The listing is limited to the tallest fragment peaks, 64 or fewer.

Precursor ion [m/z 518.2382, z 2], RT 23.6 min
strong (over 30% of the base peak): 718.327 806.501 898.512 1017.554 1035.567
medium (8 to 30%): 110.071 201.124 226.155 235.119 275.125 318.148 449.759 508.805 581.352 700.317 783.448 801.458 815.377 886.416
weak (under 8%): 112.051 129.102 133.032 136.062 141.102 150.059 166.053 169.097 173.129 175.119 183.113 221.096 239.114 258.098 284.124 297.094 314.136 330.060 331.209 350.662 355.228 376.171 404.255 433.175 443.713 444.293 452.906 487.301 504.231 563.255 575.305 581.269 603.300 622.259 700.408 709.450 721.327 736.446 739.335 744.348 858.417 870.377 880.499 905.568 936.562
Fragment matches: b6 718.327, b8 886.416, b7 815.377, y3 318.148, b2 275.125, immonium H 110.071, b6-H2O 700.317, y1 150.059, b5 603.300, b4 504.231, y2 221.096, b6-H2O 2+ 350.662, internal DPA 284.124, y4 433.175, b8 2+ 443.713, b3 376.171, a5 575.305, a8 858.417
Leading candidate: HHTQVDPAM
ID confidence: 0.99
Mods: none | Elemental formula: C43H66N14O14S | Calculated mass: 1034.4604 Da | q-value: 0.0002 | Protein match: WD repeat and SOCS box-containing protein 2 (WSB2, Q9NYS7) | Protein's organism: Homo sapiens | Observed mass: 1034.462 Da | Order taken from the database: none
Probably mixed in: EVPKHLVGR (2+, m/z 517.81): y1 175.119, y3 331.209, y4 444.293, y5 581.352, y6 709.450, y7 806.501, y8 905.568

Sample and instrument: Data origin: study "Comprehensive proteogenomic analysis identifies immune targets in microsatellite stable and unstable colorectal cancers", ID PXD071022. The sample was obtained from Homo sapiens. Conditions of this sample: material: primary tumor tissue (colon); clinical group: colorectal adenocarcinoma; extract: HLA class I peptides (W6/32 immunoprecipitation). These are peptides measured without any protease digest. The mass spectrometer used for acquisition was Orbitrap Ascend.